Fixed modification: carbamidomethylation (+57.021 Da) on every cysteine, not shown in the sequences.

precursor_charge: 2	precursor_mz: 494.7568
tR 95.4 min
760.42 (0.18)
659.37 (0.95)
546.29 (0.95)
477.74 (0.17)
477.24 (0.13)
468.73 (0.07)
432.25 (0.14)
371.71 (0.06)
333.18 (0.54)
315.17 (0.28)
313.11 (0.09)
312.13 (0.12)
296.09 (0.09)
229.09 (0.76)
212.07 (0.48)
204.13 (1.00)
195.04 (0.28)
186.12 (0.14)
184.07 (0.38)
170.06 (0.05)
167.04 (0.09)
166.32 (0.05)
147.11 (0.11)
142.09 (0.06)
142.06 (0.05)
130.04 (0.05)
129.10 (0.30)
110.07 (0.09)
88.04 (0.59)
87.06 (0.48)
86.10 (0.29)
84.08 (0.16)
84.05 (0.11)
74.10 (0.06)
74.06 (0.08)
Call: NNTLNVEGK, 0.99
Modified residues: none
Chemical formula: C40H69N13O16
Intensity explained: 77%
Cleavages seen: 7 of 8
Peaks accounted for: 204.13 y2, 546.29 y5, 659.37 y6, 229.09 b2, 333.18 y3, 212.07 b2-NH3, 87.06 a1, 129.10 y1-H2O, 86.10 imm(L/I), 315.17 y3-H2O, 760.42 y7, 84.08 imm(K-NH3), 432.25 y4, 186.12 y2-H2O, 312.13 b3-H2O, 84.05 imm(E-H2O), 147.11 y1, 313.11 b3-NH3, 74.06 imm(T), 371.71 y7-H2O++

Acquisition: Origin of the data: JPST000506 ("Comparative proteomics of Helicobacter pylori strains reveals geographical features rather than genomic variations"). Experimental condition: organism: Helicobacter pylori. The proteins were cleaved with trypsin.